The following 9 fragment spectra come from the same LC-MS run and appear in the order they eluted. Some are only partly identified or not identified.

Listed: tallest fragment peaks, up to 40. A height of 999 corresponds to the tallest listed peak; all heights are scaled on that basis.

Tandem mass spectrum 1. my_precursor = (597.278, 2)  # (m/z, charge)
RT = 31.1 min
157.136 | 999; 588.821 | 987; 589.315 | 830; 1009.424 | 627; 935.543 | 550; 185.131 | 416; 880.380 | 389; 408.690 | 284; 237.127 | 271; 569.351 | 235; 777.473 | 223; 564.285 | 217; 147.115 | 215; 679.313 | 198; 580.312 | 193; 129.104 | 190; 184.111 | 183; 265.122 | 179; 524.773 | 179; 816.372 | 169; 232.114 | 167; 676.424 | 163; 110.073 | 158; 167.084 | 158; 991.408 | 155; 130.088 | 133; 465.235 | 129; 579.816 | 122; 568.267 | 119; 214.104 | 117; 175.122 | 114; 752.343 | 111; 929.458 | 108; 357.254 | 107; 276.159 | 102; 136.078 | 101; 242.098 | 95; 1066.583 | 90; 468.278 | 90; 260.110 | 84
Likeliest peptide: ALEGD(-18.01)ASYEEK
Est. probability: 0.50
Next best: ALEGDAS(-18.01)YEEK (prob. 0.35)
Positional isomers that this scan does not fully resolve.
Fragment ions for the leading candidate: 157.14 a2; 1009.42 y9; 185.13 b2; 880.38 y8; 147.12 y1; 129.10 y1-H2O; 991.41 y9-H2O; 130.09 y1-NH3; 568.27 y4; 276.16 y2; 136.08 imm Y

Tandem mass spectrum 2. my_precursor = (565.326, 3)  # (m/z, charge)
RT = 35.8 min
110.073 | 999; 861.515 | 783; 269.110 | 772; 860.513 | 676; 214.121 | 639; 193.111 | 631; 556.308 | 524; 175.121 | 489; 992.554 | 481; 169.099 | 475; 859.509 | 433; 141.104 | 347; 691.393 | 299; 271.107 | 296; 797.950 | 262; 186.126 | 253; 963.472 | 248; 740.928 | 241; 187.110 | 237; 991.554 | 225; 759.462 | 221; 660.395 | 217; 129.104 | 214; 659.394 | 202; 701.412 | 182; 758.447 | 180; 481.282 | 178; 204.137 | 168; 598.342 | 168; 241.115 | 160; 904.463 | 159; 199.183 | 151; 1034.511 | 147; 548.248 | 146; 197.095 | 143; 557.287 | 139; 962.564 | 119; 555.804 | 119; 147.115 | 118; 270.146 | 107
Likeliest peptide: VNVSVH(+57.02)TAKPGMVIGK
Est. probability: 0.25
Next best: VNVSVHTAK(+57.02)PGMVIGK (prob. 0.15)
Positional isomers that this scan does not fully resolve.
Fragment ions for the leading candidate: 110.07 imm H; 214.12 b2; 691.39 y13 2+; 797.95 y15 2+; 186.13 a2; 740.93 y14 2+; 187.11 y2-NH3; 129.10 y1-H2O; 701.41 y7; 481.28 b5-H2O; 204.14 y2; 598.34 y11 2+; 197.10 b2-NH3; 147.12 y1

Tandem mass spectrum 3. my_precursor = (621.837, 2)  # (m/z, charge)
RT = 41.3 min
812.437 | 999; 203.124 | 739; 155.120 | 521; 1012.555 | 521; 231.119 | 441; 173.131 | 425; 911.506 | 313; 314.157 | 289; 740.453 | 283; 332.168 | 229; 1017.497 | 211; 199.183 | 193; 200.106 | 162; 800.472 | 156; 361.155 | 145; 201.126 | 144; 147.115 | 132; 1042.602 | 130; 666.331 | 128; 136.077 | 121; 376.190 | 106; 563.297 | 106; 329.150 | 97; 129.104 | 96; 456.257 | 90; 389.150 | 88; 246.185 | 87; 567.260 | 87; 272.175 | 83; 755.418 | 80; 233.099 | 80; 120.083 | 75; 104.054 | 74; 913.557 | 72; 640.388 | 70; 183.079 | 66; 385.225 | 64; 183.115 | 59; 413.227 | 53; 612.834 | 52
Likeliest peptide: VMTVGDH(+15.99)QLVK
Est. probability: 0.70
Fragment ions: 812.44 y7; 203.12 a2; 1012.56 y9; 231.12 b2; 173.13 int(TV-CO); 911.51 y8; 314.16 b3-H2O; 332.17 b3; 201.13 int(TV); 147.12 y1; 563.30 y10-H2O 2+; 129.10 y1-H2O; 456.26 y8 2+; 246.19 y2; 755.42 y6; 233.10 int(MT); 104.05 imm M; 640.39 y5; 183.12 int(TV-H2O); 413.23 b4-H2O; 612.83 prec-H2O 2+

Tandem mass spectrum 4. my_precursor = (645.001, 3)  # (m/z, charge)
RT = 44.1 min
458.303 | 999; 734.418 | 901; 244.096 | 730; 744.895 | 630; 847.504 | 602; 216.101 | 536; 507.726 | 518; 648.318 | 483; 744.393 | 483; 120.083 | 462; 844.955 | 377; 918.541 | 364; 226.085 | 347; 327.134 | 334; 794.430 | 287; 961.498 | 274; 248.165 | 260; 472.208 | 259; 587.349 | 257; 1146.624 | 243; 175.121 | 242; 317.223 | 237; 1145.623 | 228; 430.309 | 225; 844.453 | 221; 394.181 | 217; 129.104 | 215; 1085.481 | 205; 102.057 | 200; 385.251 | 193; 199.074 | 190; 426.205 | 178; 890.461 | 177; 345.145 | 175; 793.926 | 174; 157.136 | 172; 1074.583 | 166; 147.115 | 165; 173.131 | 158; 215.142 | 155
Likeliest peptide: LTHQSM(+15.99)DNAALFEPITK via the M+1 peak
Est. probability: 0.95
Fragment ions: 458.30 y4; 734.42 y6; 847.50 y7; 507.73 b9 2+; 120.08 imm F; 918.54 y8; 248.17 y2; 472.21 b8 2+; 587.35 y5; 129.10 y1-H2O; 1085.48 b10; 102.06 imm E; 147.12 y1; 215.14 b2

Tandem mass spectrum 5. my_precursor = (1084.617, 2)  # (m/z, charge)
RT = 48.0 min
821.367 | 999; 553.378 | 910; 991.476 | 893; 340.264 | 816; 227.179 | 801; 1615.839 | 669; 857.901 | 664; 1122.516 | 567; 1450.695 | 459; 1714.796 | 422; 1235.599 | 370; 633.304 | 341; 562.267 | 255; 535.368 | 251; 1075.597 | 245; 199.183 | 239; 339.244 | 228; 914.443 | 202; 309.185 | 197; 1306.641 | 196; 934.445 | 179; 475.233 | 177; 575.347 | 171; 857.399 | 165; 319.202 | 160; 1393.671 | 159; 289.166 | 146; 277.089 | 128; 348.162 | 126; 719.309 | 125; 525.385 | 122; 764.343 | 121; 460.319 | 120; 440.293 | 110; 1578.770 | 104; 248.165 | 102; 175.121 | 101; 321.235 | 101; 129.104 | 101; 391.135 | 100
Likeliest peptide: KPITIPAGVTVTEN(+0.98)GNDITVK
Est. probability: 0.45
Next best: KPITIPAGVTVTENGN(+0.98)DITVK (prob. 0.40)
Positional isomers that this scan does not fully resolve.
Fragment ions for the leading candidate: 553.38 b5; 1615.84 y16; 535.37 b5-H2O; 1075.60 prec-H2O 2+; 339.24 b3; 575.35 y5; 525.39 a5; 460.32 y4; 440.29 b4; 321.24 b3-H2O; 129.10 y1-H2O

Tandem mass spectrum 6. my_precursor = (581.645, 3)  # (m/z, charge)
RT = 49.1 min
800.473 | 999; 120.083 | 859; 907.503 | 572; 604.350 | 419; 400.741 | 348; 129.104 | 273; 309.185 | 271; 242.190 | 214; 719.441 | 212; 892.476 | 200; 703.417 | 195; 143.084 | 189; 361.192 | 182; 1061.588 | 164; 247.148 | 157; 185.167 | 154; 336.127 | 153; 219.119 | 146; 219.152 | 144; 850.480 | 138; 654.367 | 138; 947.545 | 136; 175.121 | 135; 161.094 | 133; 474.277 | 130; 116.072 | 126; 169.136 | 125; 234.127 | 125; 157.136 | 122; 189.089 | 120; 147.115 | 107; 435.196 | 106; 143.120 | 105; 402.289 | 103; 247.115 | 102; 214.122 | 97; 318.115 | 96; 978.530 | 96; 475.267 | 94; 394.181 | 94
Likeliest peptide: STM(+15.99)VFVNFPVSDVKR via the M+1 peak
Est. probability: 0.99
Fragment ions: 800.47 y7; 120.08 imm F; 604.35 y5; 400.74 y7 2+; 703.42 y6; 361.19 int(FVN); 1061.59 y9; 247.15 int(VF); 336.13 b3; 219.12 int(M(+15.99)V-CO); 219.15 int(VF-CO); 654.37 y11 2+; 947.55 y8; 175.12 y1; 161.09 a2; 474.28 y8 2+; 189.09 b2; 435.20 b4; 402.29 y3; 247.12 int(M(+15.99)V); 214.12 int(VN); 318.12 b3-H2O

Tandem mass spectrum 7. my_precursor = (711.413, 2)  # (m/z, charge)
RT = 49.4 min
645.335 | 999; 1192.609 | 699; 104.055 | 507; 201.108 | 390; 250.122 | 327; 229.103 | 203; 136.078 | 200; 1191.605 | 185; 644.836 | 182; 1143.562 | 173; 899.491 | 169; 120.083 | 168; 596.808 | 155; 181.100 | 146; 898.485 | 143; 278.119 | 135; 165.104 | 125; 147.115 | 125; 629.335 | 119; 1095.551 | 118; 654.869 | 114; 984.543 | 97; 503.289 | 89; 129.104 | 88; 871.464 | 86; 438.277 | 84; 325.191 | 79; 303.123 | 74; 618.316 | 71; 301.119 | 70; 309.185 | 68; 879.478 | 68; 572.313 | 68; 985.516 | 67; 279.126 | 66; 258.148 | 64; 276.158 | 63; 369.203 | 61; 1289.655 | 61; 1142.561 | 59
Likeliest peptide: IPAGVLLEGPP(+15.99)GTGK
Est. probability: 0.35
Fragment ions: 147.12 y1; 629.34 y7; 654.87 y14 2+; 984.54 y10; 129.10 y1-H2O; 871.46 y9; 438.28 b5; 572.31 y6

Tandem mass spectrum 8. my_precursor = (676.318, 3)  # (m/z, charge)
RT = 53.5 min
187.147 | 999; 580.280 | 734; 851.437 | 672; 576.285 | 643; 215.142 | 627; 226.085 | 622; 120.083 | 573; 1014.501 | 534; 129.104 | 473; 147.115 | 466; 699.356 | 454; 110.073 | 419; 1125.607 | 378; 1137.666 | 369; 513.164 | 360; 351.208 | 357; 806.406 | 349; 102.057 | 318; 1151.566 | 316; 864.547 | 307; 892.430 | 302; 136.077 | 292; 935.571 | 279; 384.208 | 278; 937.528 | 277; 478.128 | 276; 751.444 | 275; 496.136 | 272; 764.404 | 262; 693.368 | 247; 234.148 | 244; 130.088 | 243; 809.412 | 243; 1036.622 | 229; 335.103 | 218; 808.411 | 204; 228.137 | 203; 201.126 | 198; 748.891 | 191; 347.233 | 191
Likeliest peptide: ENGDDVFVH(+15.99)FSAIGGDGFK
Est. probability: 0.35
Fragment ions: 580.28 y6; 851.44 y9; 576.29 y11 2+; 226.09 b2-H2O; 120.08 imm F; 129.10 y1-H2O; 147.12 y1; 699.36 y13 2+; 110.07 imm H; 513.16 b5-H2O; 351.21 y3; 806.41 y15 2+; 102.06 a1; 1151.57 y11; 892.43 y17 2+; 764.40 y8; 693.37 y7; 130.09 y1-NH3; 228.14 int(IGG); 748.89 y14 2+

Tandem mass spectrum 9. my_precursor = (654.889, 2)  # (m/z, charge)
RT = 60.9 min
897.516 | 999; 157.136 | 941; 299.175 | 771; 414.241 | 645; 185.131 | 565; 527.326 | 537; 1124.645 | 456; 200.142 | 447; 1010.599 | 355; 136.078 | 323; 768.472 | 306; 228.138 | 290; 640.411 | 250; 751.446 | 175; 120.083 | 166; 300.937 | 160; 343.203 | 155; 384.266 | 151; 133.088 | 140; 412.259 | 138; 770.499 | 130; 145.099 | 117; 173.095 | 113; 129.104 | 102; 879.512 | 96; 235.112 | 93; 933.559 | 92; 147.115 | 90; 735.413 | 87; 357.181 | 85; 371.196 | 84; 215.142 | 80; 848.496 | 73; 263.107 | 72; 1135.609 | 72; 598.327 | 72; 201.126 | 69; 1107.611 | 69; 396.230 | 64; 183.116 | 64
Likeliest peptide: ALNIEQIIAD(-18.01)VK
Est. probability: 0.90
Fragment ions: 897.52 y8; 157.14 a2; 299.18 b3; 414.24 y4; 185.13 b2; 527.33 y5; 1124.65 y10; 200.14 int(LN-CO); 1010.60 y9; 768.47 y7; 228.14 int(LN); 640.41 y6; 751.45 y7-NH3; 343.20 y3; 384.27 a4; 412.26 b4; 129.10 y1-H2O; 879.51 y8-H2O; 147.12 y1; 357.18 int(NIE); 371.20 int(IEQ); 1107.61 y10-NH3; 396.23 y4-H2O

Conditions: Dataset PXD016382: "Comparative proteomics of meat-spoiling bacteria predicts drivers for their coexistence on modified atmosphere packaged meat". Five meat-spoiling bacteria (Brochothrix thermosphacta and four lactic acid bacteria of the genera Carnobacterium and Leuconostoc) were grown in a meat simulation medium under constant aeration with air, 100% N2, 30% CO2/70% O2 or 30% CO2/70% N2. The study asks how oxygen and carbon dioxide reshape each species' proteome, using label-free quantitative proteomics of exponential-phase cells from triplicate cultures. Conditions of this sample: material: bacterial cells; medium: meat simulation medium; time: exponential growth phase. Digest: trypsin. Fragmentation was carried out by HCD, with Q Exactive HF-X as the instrument.